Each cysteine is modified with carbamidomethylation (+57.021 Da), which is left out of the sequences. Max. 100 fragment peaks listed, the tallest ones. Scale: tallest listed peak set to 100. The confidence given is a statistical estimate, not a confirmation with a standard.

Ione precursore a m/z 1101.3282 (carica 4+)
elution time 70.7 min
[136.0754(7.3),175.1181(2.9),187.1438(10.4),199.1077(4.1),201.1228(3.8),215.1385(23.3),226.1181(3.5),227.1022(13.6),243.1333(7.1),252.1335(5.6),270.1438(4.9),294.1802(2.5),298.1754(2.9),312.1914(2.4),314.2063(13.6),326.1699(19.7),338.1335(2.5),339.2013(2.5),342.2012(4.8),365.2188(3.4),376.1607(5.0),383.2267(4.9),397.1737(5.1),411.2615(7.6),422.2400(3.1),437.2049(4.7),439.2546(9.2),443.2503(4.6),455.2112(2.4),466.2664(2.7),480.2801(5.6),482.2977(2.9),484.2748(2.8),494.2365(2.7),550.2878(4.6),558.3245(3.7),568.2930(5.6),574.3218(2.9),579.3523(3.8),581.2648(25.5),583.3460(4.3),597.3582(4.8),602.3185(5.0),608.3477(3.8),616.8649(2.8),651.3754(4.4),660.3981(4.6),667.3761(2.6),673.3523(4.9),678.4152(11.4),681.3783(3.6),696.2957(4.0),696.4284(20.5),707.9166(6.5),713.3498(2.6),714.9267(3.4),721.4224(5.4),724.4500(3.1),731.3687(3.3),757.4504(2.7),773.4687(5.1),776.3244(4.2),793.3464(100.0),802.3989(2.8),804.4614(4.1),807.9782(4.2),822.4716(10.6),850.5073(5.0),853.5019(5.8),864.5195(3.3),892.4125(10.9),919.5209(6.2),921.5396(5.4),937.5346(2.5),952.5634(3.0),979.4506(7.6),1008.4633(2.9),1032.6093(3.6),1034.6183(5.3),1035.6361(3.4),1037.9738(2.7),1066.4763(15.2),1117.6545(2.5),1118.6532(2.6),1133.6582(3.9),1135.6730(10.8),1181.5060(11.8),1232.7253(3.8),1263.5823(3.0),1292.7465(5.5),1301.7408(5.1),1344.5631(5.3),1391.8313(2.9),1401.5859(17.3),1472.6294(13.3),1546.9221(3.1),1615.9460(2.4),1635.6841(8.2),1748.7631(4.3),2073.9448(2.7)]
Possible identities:
* TIVPATLPQLTPTLVSLLEVIEPEVLYAGYDSSVPDSTW[Dioxidation]R (0.90)
Theoretical neutral mass: 4401.2883 Da
Share of listed intensity explained: 73%
Bonds covered: 25 of 39
From protein: Glucocorticoid receptor (NR3C1, P04150)
Protein's organism: Homo sapiens
Measured neutral mass: 4401.284 Da
Order not shown by the fragments: T1-I2, P8-Q9, T13-E22, P23-V25, T38-W39
Labelled peaks:
136.0754 imm Y
175.1181 y1
187.1438 a2
199.1077 int. TP
201.1228 int. SL
215.1385 b2
226.1181 int. PQ
227.1022 int. EP
243.1333 int. LE
252.1335 int. PAT-18
270.1438 int. PAT
294.1802 int. TLP-18
312.1914 int. TLP
314.2063 b3
326.1699 int. PEV
339.2013 int. LPQ
342.2012 int. LEV
376.1607 y2-17
383.2267 int. PATL
397.1737 y6^2+
411.2615 b4
439.2546 int. VIEP
443.2503 int. SLLE
455.2112 int. EPEV
480.2801 int. PATLP
482.2977 b5
494.2365 y3
581.2648 y4
583.3460 b6
602.3185 int. PEVLY
673.3523 int. PEVLYA
678.4152 b7-18
696.2957 y5
696.4284 b7
776.3244 y6-17
793.3464 y6
892.4125 y7
921.5396 b9
979.4506 y8
1034.6183 b10
1066.4763 y9
1117.6545 b11-18
1118.6532 b11-17
1135.6730 b11
1181.5060 y10
1232.7253 b12
1263.5823 y22-18^2+
1344.5631 y11
1401.5859 y12
1472.6294 y13
1615.9460 b16-17
1635.6841 y14
1748.7631 y15
2073.9448 y18

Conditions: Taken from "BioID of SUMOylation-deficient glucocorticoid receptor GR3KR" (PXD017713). This sample is of Homo sapiens origin. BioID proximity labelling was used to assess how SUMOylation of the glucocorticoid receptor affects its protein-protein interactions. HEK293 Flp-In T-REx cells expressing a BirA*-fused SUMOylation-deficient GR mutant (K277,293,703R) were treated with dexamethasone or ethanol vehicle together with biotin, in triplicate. Conditions of this sample: strain: Flp-In 293 T-REx; material: cells; genotype: BirA*-GR3KR SUMOylation-deficient glucocorticoid receptor (K277,293,703R), tetracycline-inducible; treatment: dexamethasone; time: 6 h; extract: Strep-Tactin biotin pull-down. Enzyme: trypsin. Instrument: LTQ Orbitrap Elite, HCD.